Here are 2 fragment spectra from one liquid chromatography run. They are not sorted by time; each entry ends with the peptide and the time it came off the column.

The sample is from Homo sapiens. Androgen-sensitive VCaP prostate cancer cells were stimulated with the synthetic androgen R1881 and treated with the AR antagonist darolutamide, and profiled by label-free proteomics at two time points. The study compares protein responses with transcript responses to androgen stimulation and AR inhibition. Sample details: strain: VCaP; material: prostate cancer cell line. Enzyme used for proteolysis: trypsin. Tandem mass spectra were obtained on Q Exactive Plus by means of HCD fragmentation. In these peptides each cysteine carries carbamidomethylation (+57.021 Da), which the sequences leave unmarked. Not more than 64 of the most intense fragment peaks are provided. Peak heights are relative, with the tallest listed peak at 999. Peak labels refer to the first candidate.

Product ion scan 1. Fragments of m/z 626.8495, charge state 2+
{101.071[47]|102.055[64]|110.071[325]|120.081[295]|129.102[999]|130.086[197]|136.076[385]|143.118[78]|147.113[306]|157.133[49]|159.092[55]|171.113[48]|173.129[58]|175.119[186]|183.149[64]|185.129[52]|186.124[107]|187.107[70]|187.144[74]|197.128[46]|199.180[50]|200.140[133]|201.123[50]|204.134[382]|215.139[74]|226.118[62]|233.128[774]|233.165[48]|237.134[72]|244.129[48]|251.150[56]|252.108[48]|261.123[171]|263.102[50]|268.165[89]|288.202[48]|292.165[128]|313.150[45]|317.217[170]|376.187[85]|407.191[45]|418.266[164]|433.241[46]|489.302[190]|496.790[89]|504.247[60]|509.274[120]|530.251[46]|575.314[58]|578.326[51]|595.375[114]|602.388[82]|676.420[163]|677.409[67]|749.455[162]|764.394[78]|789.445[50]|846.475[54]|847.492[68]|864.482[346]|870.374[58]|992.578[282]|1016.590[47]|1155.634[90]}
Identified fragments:
y1 +K: 147.113
y2 +G: 204.134
y3 +L: 317.217
y4 +T: 418.266
y5 +A: 489.302
y6 +I: 602.388
y7 +F: 749.455
y8 +D: 864.482
y9 +K: 992.578
y9^2: 496.790
y10 +Y: 1155.634
y10^2: 578.326
b2 +PY: 261.123
b4 +KD: 504.247
b6 +FI: 764.394
y1-H2O: 129.102
y1-NH3: 130.086
y2-H2O: 186.124
y2-NH3: 187.107
y8-H2O: 846.475
a2: 233.128
LG-CO internal: 143.118
IA-CO internal: 157.133
LG internal: 171.113
IA internal: 185.129
TL-CO internal: 187.144
TL-H2O internal: 197.128
TL internal: 215.139
KD internal: 244.129
DF internal: 263.102
YK internal: 292.165
DFI internal: 376.187
YKD internal: 407.191
FIAT internal: 433.241
immonium F: 120.081
immonium Y: 136.076
Plausible peptides:
1) PYKDFIATLGK [99%]
tR = 58.0 min

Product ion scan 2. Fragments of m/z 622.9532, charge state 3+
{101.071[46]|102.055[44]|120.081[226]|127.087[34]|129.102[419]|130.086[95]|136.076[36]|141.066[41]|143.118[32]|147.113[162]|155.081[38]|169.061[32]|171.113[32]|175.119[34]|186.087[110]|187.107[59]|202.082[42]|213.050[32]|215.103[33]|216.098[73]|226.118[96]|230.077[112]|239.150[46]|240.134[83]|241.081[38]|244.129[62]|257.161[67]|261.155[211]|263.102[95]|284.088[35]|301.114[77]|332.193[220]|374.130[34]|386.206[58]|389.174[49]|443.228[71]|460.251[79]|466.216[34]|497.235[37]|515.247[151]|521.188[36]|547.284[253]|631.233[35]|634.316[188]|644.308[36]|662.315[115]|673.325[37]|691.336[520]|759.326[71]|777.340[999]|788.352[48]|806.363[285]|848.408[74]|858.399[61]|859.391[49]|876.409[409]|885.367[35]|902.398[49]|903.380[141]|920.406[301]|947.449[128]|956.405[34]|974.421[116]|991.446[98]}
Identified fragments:
y1 +K: 147.113
y2 +N: 261.155
y3 +A: 332.193
y4 +Q: 460.251
y5 +S: 547.284
y6 +S: 634.316
y7 +G: 691.336
y8 +N[+0.9840]: 806.363
y9 +N: 920.406
y10 +A: 991.446
b2 +KQ: 257.161
b3 +E: 386.206
b4 +E: 515.247
b5 +F: 662.315
b6 +D: 777.340
b6^2: 389.174
b7 +V: 876.409
b8 +A: 947.449
y1-H2O: 129.102
y1-NH3: 130.086
y2-NH3: 244.129
y4-NH3: 443.228
y7-H2O: 673.325
y8-H2O: 788.352
y9-H2O: 902.398
y9-NH3: 903.380
y10-NH3: 974.421
b2-H2O: 239.150
b2-NH3: 240.134
b2-H2O^2: 120.081
b4-H2O: 497.235
b5-H2O: 644.308
b6-H2O: 759.326
b7-H2O: 858.399
b7-NH3: 859.391
a7: 848.408
VA-CO internal: 143.118
VA internal: 171.113
AN internal: 186.087
DV-CO internal: 187.107
NN[+0.9840]-CO internal: 202.082
DV internal: 215.103
SQ internal: 216.098
NN[+0.9840] internal: 230.077
FD internal: 263.102
ANN[+0.9840] internal: 301.114
NN[+0.9840]GS internal: 374.130
EEFD internal: 521.188
immonium Q: 101.071
immonium E: 102.055
Plausible peptides:
1) KQEEFDVANN[+0.9840]GSSQANK [99%]
tR = 30.8 min